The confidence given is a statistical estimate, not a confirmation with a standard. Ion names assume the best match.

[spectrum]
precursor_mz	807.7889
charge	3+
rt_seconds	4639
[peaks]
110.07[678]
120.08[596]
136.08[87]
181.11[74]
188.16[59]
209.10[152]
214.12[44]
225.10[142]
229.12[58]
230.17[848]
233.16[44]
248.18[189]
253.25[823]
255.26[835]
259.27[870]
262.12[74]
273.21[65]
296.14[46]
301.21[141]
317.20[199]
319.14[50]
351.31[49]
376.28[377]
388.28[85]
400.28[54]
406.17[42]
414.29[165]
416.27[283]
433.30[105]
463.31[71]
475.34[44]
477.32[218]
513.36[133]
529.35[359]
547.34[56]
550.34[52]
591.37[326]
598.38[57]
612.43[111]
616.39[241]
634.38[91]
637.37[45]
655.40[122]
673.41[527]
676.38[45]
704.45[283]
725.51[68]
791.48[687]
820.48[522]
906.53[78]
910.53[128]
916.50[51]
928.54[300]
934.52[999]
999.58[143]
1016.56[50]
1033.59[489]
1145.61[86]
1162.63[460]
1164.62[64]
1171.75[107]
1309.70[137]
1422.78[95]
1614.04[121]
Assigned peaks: 376.28: y1; 477.32: y2; 591.37: y3; 704.45: y4; 791.48: y5; 928.54: y6; 999.58: y7; 317.20: b1; 416.27: b2; 529.35: b3; 616.39: b4; 673.41: b5; 820.48: b6; 934.52: b7; 1033.59: b8; 1162.63: b9; 1309.70: b10; 1422.78: b11; 910.53: y6-H2O; 598.38: b4-H2O; 655.40: b5-H2O; 916.50: b7-H2O; 1016.56: b8-NH3; 1145.61: b9-NH3; 388.28: a2; 906.53: a7; 181.11: internal AH-CO; 209.10: internal AH; 214.12: internal NV; 225.10: internal HS; 229.12: internal VE; 262.12: internal FN; 296.14: internal AHS; 319.14: internal GFN; 406.17: internal SGFN; 110.07: imm(H); 120.08: imm(F); 230.17: whole tag
ID: [+229.1629]-SVLSGFNVEFLAHSLNTK[+229.1629], very high, 99%
Mods: a TMT 6/10/11-plex tag on the N-terminus and a TMT 6/10/11-plex tag on K18 | Calculated mass: 2420.3469 Da | Share of listed intensity explained: 69% | Cleavages seen: 17 of 17 | Precursor neutral mass: 2420.345 Da

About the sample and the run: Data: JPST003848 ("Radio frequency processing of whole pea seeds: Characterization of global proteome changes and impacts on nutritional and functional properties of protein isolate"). Sample: Lathyrus oleraceus subsp. oleraceus. Enzyme used for proteolysis: trypsin. Acquisition instrument: Q Exactive.